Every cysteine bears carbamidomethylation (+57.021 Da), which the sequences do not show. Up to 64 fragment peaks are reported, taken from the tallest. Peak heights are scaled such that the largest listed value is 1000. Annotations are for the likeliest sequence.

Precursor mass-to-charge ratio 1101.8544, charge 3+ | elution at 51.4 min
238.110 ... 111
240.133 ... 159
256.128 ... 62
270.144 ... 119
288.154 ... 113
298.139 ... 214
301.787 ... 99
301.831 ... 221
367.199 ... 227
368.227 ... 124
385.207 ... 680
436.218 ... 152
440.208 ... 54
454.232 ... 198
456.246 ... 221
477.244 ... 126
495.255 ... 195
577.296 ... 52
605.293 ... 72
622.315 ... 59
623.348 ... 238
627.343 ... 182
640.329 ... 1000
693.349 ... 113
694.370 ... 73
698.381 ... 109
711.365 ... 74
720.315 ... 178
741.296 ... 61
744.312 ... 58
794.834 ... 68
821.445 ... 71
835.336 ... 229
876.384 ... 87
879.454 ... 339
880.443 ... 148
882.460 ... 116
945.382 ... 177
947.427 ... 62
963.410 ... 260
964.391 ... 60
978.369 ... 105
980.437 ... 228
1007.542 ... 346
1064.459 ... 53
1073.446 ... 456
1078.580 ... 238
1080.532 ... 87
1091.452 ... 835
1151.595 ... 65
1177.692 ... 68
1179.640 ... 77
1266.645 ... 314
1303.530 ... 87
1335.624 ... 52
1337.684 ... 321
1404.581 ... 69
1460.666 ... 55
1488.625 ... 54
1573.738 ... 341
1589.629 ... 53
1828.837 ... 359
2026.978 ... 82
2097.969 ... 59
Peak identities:
y3 +TPA 288.154
y4 +P 385.207
y5 +A 456.246
y7 +PS 640.329
y8 +A 711.365
y10 +PA 879.454
y11 +K 1007.542
y12 +A 1078.580
y13 +T 1179.640
y14 +S 1266.645
y15 +A 1337.684
b6 605.293
b7 +D 720.315
b8 +D 835.336
b9 +Q 963.410
b10 +Q 1091.452
b12 +PD 1303.530
b13 +T 1404.581
y3-H2O 270.144
y4-H2O 367.199
y7-H2O 622.315
y8-H2O 693.349
b3-H2O 240.133
b5-H2O 440.208
b9-H2O 945.382
b10-H2O 1073.446
b14-NH3 1488.625
b15-NH3 1589.629
a6 577.296
int. APS 256.128
int. AKPA 368.227
int. PAAPSA 495.255
Possible identities:
1. IGSAEFDDQQPDTTTSSSVASTAKPAAPSAPTPA (prob. 0.99)
Modifications: none; Elemental formula: C139H219N37O56; Monoisotopic mass: 3302.5426 Da; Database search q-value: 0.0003; Source protein: SGT1 protein (SMACR_03192, A0A8S9A196); Residues: 343-376; Organism: Sordaria macrospora; Measured neutral mass: 3302.541 Da; Specificity: one end was not made by the enzyme; Order not fixed by the main ion series: I1-F6, P11-D12, T14-V19, P25-A26, P28-S29, T32-A34

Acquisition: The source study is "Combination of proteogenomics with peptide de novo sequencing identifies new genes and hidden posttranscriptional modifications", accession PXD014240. Material from Sordaria macrospora was analysed. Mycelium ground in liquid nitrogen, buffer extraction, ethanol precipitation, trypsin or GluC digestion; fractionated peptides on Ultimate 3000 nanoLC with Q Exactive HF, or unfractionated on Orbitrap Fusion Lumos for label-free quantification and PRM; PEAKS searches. Conditions of this sample: strain: R19027 (wild type); genotype: wild type; genome: PRJNA391581; material: mycelium; time: 7 days; medium: BMM liquid medium; method: trypsin digestion, pH 8. Digestion: trypsin.